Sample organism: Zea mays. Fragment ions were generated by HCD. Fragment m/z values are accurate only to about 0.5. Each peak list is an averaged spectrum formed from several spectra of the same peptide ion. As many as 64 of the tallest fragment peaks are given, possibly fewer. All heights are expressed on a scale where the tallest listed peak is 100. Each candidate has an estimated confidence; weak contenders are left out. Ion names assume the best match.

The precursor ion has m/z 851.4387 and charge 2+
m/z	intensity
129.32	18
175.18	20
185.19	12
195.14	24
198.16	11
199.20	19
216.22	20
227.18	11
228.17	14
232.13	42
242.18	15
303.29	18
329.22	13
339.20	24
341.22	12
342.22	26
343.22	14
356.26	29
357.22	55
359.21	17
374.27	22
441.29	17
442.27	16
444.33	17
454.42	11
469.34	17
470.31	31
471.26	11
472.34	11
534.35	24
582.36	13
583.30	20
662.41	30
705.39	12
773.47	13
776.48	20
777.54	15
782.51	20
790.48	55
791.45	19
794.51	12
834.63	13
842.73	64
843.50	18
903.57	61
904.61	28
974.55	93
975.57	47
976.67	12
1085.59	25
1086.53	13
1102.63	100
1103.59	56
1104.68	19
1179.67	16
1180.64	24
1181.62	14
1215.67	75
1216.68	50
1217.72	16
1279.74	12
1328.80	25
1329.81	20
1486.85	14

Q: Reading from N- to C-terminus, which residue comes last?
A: The residue is arginine (R).

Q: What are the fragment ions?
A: 1102.63 (y10+), 974.55 (y9+), 1215.67 (y11+), 842.73 (parent-H2O++), 903.57 (y8+), 1103.59 (y10+ iso1), 357.22 (b4-NH3+), 790.48 (y7+), 1216.68 (y11+ iso1), 975.57 (y9+ iso1), 232.13 (y2+), 470.31 (b5-NH3+), 662.41 (y6+), 356.26 (b4-H2O+ or y4-H2O+), 904.61 (y8+ iso1), 1085.59 (y10-NH3+), 1328.80 (y12+ or b12+), 534.35 (y5+), 374.27 (b4+ or y4+), 782.51 (b8-NH3+), 175.18 (y1+), 216.22 (b2+), 791.45 (y7+ iso1), 199.20 (b2-NH3+), 303.29 (y3+ or b3+), 469.34 (b5-H2O+), 1486.85 (y14+), 1086.53 (y10-NH3+ iso1), 582.36 (b6-H2O+), 773.47 (y7-NH3+), 198.16 (b2-H2O+), 471.26 (b5-NH3+ iso1)

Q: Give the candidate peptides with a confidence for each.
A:
1. QSSALLQALQQC[+57.0215]AAGR (99%)

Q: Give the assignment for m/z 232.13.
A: Assignment for m/z 232.13: y2+, i.e. the last 2 residues (GR), charge 1+.

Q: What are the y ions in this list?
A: y1, y2, y5, y6, y7, y8, y9, y10, y11 and y14.

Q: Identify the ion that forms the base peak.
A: The annotation at m/z 1102.63 is y10+, which stands for the last 10 residues (QALQQCAAGR), charge 1+.

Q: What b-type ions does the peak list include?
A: b2.